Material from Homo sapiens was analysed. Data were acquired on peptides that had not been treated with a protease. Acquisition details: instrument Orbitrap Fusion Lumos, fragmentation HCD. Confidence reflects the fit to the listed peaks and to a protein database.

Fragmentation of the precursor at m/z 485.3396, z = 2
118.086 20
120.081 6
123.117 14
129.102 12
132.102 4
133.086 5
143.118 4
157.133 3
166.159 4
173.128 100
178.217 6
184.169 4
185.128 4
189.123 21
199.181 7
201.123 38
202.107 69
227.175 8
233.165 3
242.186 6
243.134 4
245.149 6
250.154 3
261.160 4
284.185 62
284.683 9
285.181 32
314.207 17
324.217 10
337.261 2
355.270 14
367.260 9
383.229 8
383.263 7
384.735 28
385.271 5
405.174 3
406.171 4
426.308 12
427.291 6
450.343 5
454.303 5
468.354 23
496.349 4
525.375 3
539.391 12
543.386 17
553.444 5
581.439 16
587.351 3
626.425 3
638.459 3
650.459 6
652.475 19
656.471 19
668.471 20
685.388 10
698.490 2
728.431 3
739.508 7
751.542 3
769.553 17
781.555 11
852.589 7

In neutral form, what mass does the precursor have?
968.665 Da; that is (m/z − 1.00728) times 2.

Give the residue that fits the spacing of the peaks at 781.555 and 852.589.
The observed gap, 71.034, agrees with the residue mass of alanine (A), 71.037.

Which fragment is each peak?
y1 +V 118.086
y2 +A 189.123
y5 +KLI 543.386
y6 +L 656.471
y7 +L 769.553
b2 +SL 201.123
b3 +L 314.207
b4 +L 427.291
b6 +KL 668.471
b7 +I 781.555
b8 +A 852.589
b6-H2O 650.459
a2 173.128
internal-LLK 355.270
internal-KLIA 426.308
internal-LLLK 468.354

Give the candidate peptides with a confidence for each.
SLLLKLIAV (very high)

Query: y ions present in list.
y1, y2, y5, y6 and y7.

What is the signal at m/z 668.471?
You are looking at b6 at m/z 668.471, which corresponds to the first 6 residues (SLLLKL), charge 1+.

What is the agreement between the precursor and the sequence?
The calculated m/z comes out at 485.3390, for an error of +1.3 ppm.